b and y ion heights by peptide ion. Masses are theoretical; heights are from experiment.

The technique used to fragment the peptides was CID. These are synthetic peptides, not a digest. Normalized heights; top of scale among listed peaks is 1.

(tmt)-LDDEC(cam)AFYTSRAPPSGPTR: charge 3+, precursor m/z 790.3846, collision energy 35
m/z 343.25 intensidad 0.08 = b1
m/z 356.19 intensidad 0.04 = y7²⁺
m/z 373.22 intensidad 0.02 = y3
m/z 430.24 intensidad 0.04 = y4
m/z 458.28 intensidad 0.22 = b2
m/z 469.76 intensidad 0.02 = y9²⁺
m/z 513.28 intensidad 0.03 = y10²⁺
m/z 517.27 intensidad 0.03 = y5
m/z 563.80 intensidad 0.02 = y11²⁺
m/z 573.31 intensidad 0.45 = b3
m/z 614.33 intensidad 0.11 = y6
m/z 645.33 intensidad 0.05 = y12²⁺
m/z 702.35 intensidad 0.15 = b4
m/z 711.38 intensidad 0.54 = y7
m/z 718.87 intensidad 0.05 = y13²⁺
m/z 754.39 intensidad 0.11 = y14²⁺
m/z 782.42 intensidad 0.18 = y8
m/z 794.37 intensidad 0.19 = b11²⁺
m/z 829.89 intensidad 0.19 = b12²⁺
m/z 834.40 intensidad 0.30 = y15²⁺
m/z 862.38 intensidad 0.08 = b5
m/z 878.41 intensidad 0.09 = b13²⁺
m/z 898.92 intensidad 1.00 = y16²⁺
m/z 926.94 intensidad 0.01 = b14²⁺
m/z 933.42 intensidad 0.26 = b6
m/z 938.52 intensidad 0.02 = y9
m/z 956.44 intensidad 0.65 = y17²⁺
m/z 970.46 intensidad 0.10 = b15²⁺
m/z 998.97 intensidad 0.15 = b16²⁺
m/z 1013.95 intensidad 0.30 = y18²⁺
m/z 1047.49 intensidad 0.01 = b17²⁺
m/z 1080.49 intensidad 0.25 = b7
m/z 1098.02 intensidad 0.29 = b18²⁺
m/z 1243.55 intensidad 0.08 = b8
m/z 1344.60 intensidad 0.02 = b9
m/z 1431.63 intensidad 0.01 = b10

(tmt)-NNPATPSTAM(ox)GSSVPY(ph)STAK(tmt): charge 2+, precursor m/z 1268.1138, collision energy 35
m/z 376.28 intensidad 0.06 = y1
m/z 447.31 intensidad 0.05 = y2
m/z 458.26 intensidad 0.20 = b2
m/z 548.36 intensidad 0.03 = y3
m/z 555.31 intensidad 0.06 = b3
m/z 626.35 intensidad 0.17 = b4
m/z 635.39 intensidad 0.06 = y4
m/z 726.84 intensidad 0.02 = y11²⁺
m/z 727.39 intensidad 0.61 = b5
m/z 878.42 intensidad 0.09 = y5
m/z 911.48 intensidad 0.05 = b7
m/z 975.47 intensidad 1.00 = y6
m/z 1012.53 intensidad 0.07 = b8
m/z 1039.49 intensidad 0.03 = y18²⁺
m/z 1074.54 intensidad 0.09 = y7
m/z 1083.56 intensidad 0.08 = b9
m/z 1161.58 intensidad 0.11 = y8
m/z 1230.60 intensidad 0.09 = b10
m/z 1248.61 intensidad 0.03 = y9
m/z 1287.62 intensidad 0.05 = b11
m/z 1305.63 intensidad 0.09 = y10
m/z 1374.65 intensidad 0.05 = b12
m/z 1452.66 intensidad 0.04 = y11
m/z 1461.68 intensidad 0.06 = b13
m/z 1523.70 intensidad 0.03 = y12
m/z 1560.75 intensidad 0.35 = b14
m/z 1624.75 intensidad 0.02 = y13
m/z 1711.78 intensidad 0.09 = y14
m/z 1808.83 intensidad 0.23 = y15
m/z 1900.83 intensidad 0.01 = b16
m/z 1909.88 intensidad 0.03 = y16
m/z 1980.92 intensidad 0.02 = y17

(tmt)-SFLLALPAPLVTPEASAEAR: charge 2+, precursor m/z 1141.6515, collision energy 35
m/z 464.27 intensidad 0.05 = b2
m/z 577.35 intensidad 0.13 = b3
m/z 604.30 intensidad 0.03 = y6
m/z 690.44 intensidad 0.22 = b4
m/z 733.35 intensidad 0.02 = y7
m/z 761.48 intensidad 0.55 = b5
m/z 830.40 intensidad 0.05 = y8
m/z 874.56 intensidad 0.59 = b6
m/z 931.45 intensidad 0.05 = y9
m/z 971.61 intensidad 0.01 = b7
m/z 1030.52 intensidad 0.02 = y10
m/z 1042.65 intensidad 0.06 = b8
m/z 1240.65 intensidad 0.11 = y12
m/z 1311.69 intensidad 0.03 = y13
m/z 1351.86 intensidad 0.02 = b11
m/z 1408.74 intensidad 1.00 = y14
m/z 1452.90 intensidad 0.02 = b12
m/z 1521.83 intensidad 0.14 = y15
m/z 1592.86 intensidad 0.12 = y16
m/z 1705.95 intensidad 0.05 = y17
m/z 1819.03 intensidad 0.01 = y18